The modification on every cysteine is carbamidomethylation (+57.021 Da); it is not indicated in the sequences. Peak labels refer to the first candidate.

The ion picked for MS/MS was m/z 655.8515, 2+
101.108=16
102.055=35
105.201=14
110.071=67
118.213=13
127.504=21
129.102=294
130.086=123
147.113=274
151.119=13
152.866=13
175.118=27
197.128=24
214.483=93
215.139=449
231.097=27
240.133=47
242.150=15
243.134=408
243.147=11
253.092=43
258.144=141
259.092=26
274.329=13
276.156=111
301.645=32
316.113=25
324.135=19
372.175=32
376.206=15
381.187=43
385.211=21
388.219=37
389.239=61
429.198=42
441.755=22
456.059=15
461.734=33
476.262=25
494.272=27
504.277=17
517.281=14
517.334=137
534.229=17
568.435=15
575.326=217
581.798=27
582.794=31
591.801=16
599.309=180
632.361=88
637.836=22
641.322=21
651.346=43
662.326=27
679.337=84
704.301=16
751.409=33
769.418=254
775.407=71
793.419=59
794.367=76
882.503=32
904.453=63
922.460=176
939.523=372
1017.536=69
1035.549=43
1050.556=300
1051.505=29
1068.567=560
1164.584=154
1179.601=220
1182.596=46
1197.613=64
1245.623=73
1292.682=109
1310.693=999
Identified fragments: 1310.693 [precursor+]; 1068.567 [y9+]; 215.139 [a2+]; 243.134 [b2+]; 939.523 [y8+]; 1050.556 [y9-H2O+]; 129.102 [y1-H2O+]; 147.113 [y1+]; 769.418 [y6+]; 1179.601 [y10-H2O+]; 599.309 [y10++]; 922.460 [b8+]; 1164.584 [b10+]; 258.144 [y2-H2O+]; 517.334 [y4+]; 130.086 [y1-NH3+]; 276.156 [y2+]; 632.361 [y5+]; 679.337 [b6+]; 794.367 [b7+]; 1017.536 [b9-H2O+]; 110.071 [immonium H]; 1197.613 [y10+]; 904.453 [b8-H2O+]; 389.239 [y3+]; 651.346 [a6+]; 381.187 [HDK internal]; 253.092 [HD internal]; 1035.549 [b9+]; 429.198 [b4+]; 102.055 [immonium E]; 461.734 [b8++]; 751.409 [y6-H2O+]; 372.175 [b3+]; 882.503 [y7+]; 582.794 [b10++]; 494.272 [LHDK internal]; 231.097 [EE-CO internal]; 259.092 [EE internal]; 316.113 [EEG internal]; 441.755 [y7++]; 385.211 [y6++]; 101.108 [immonium K]; 376.206 [y6-H2O++]
Sequences that fit:
#1 LEEGLHDKLEK | secure
Explained intensity: 84% | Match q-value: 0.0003

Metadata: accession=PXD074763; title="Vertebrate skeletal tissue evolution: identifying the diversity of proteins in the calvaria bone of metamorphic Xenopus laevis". Organism(s): Xenopus laevis. Conditions of this sample: material: calvaria bone (frontoparietal); time: stage NF60 (metamorphic tadpole). Digestion enzyme: trypsin. Instrument: Q Exactive HF-X. Peaks come from MaxQuant's processed lists, in which most multiply charged fragments are given as 1+.